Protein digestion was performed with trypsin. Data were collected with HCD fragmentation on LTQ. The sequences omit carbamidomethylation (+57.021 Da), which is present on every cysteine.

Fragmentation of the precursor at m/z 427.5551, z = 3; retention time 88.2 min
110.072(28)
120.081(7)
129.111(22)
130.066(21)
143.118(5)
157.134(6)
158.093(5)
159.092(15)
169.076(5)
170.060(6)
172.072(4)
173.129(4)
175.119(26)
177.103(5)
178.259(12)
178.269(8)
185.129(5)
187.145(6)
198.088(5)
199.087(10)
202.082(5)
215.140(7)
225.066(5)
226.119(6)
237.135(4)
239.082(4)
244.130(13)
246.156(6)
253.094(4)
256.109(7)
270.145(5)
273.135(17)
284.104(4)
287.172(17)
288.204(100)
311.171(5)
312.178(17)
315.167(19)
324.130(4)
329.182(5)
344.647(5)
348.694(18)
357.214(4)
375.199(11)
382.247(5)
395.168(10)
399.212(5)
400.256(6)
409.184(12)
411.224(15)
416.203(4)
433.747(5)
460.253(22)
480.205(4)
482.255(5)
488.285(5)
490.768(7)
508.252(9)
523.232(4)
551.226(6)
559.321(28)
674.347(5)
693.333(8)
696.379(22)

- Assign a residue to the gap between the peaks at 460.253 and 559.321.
  A gap of 99.068 fits valine (V), residue mass 99.068.

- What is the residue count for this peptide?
  The peptide is 11 residues long.

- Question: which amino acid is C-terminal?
  R, arginine.

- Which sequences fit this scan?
  * NWNGIHVGDIR [99%]

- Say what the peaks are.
  288.204 y2, 559.321 y5, 110.072 Imm-H, 175.119 y1, 460.253 y4, 696.379 y6, 348.694 y6(2+), 273.135 a2, 159.092 Imm-W, 409.184 internal HVGD, 490.768 y9(2+), 433.747 y8(2+), 158.093 y1-NH3, 482.255 y9-NH3(2+), 172.072 internal NG, 284.104 b2-NH3, 237.135 internal HV

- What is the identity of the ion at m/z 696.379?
  That peak, m/z 696.379, is y6: the last 6 residues (HVGDIR), charge 1+.